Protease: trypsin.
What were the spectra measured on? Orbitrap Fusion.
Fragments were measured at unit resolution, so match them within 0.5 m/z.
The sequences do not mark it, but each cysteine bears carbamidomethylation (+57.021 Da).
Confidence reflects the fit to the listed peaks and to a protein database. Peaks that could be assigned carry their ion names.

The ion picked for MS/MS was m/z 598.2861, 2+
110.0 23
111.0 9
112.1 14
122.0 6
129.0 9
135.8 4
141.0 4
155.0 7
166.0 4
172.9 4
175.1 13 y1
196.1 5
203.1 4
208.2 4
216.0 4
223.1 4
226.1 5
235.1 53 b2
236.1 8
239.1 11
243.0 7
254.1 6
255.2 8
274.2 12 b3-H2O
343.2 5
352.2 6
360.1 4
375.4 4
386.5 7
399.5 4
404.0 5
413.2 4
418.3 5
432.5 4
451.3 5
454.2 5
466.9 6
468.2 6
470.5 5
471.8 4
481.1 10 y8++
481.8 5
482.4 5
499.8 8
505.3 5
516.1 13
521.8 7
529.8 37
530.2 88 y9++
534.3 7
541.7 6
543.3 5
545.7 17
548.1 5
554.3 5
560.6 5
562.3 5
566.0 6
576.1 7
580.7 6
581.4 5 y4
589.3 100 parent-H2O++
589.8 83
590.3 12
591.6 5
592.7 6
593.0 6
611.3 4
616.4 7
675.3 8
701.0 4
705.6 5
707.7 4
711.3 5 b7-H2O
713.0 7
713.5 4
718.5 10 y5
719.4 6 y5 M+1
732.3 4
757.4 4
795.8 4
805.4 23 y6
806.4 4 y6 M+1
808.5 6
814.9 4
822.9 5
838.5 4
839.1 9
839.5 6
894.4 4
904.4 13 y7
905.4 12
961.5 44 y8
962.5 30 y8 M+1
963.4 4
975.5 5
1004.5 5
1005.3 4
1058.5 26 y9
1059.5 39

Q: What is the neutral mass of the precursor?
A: Mass (neutral) 1194.558 Da, computed as (m/z − 1.00728) × 2.

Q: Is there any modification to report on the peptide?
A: Modifications to report: none.

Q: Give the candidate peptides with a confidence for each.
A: {"HPGVSHNYER": "99%"}